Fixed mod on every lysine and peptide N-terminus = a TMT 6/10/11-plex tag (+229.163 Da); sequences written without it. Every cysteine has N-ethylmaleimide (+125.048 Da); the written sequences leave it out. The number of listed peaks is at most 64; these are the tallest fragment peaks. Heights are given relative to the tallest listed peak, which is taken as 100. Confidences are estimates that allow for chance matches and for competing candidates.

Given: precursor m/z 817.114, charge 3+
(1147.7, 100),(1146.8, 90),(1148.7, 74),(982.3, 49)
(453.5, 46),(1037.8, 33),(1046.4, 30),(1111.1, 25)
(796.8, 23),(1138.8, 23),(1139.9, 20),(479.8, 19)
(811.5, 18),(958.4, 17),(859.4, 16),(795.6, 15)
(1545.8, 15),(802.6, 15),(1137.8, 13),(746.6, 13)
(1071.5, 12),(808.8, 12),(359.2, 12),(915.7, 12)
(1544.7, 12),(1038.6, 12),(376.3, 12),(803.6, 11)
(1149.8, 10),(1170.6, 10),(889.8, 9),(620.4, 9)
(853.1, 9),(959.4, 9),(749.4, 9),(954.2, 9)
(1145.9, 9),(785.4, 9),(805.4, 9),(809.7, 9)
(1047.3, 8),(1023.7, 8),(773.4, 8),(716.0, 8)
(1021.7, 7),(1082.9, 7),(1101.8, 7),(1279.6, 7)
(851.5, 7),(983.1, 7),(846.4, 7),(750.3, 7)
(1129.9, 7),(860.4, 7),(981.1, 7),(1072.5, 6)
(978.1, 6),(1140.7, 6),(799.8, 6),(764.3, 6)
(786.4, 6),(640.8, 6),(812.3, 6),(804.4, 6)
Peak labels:
* 359.2 = b1 or y1-NH3
* 376.3 = y1
* 453.5 = y5^2
* 479.8 = b7^2
* 620.4 = y3
* 640.8 = y9^2
* 746.6 = y11^2
* 749.4 = y4
* 853.1 = y13^2
* 859.4 = b6
* 860.4 = b6 M+1
* 915.7 = b15^2
* 958.4 = b7
* 959.4 = b7 M+1
* 981.1 = b16^2
* 982.3 = y16^2
* 1037.8 = b17^2
* 1046.4 = y17^2
* 1071.5 = b8
* 1072.5 = b8 M+1
* 1170.6 = b9
* 1279.6 = y9
* 1544.7 = b13
Interpretation: EQGSNNVIVTSADREMLK
Conf.: 99%
Formula: C97[13C]8H179N27[15N]2O35S
Monoisotopic mass: 2448.3048 Da
Matched intensity: 35%
Bonds covered: 12 of 17
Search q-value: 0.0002
From protein: Pecanex-like protein 3 (Pcnx3, Q8VI59)
Organism: Mus musculus
Neutral mass: 2448.320 Da
Residues whose order the peaks leave open: G3-N5, T10-D13

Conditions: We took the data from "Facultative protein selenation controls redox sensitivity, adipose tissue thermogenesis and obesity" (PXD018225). The sample was prepared from Mus musculus. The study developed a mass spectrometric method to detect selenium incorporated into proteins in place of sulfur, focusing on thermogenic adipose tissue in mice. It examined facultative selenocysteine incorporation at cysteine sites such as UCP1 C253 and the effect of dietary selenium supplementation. Digest: trypsin. Which instrument and fragmentation? LTQ Orbitrap Velos and CID. Low-resolution MS/MS; allow 0.5 m/z on fragment masses.